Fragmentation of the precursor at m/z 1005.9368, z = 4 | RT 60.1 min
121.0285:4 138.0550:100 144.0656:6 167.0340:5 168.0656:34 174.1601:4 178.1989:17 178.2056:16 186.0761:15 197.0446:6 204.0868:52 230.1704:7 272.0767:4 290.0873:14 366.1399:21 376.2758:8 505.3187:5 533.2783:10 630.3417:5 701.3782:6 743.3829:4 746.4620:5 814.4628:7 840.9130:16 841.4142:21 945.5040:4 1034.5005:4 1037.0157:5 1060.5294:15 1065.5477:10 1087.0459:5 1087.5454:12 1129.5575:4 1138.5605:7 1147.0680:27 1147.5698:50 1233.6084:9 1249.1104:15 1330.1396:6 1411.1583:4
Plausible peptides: unknown

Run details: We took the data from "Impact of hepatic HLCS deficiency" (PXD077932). In terms of species, the sample is from Mus musculus. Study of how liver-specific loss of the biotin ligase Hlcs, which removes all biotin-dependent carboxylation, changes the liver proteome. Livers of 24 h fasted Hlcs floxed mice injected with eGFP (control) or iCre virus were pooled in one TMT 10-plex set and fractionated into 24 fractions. Sample conditions: run type: fraction series; material: liver; genotype: Hlcs floxed; time: 24 h fasted; tmt mix: eGFP-injected control and iCre-injected Hlcs liver knockout; fraction: 16. The peptides result from digestion with trypsin. Fragment spectra were generated by HCD and measured on Orbitrap Fusion Lumos.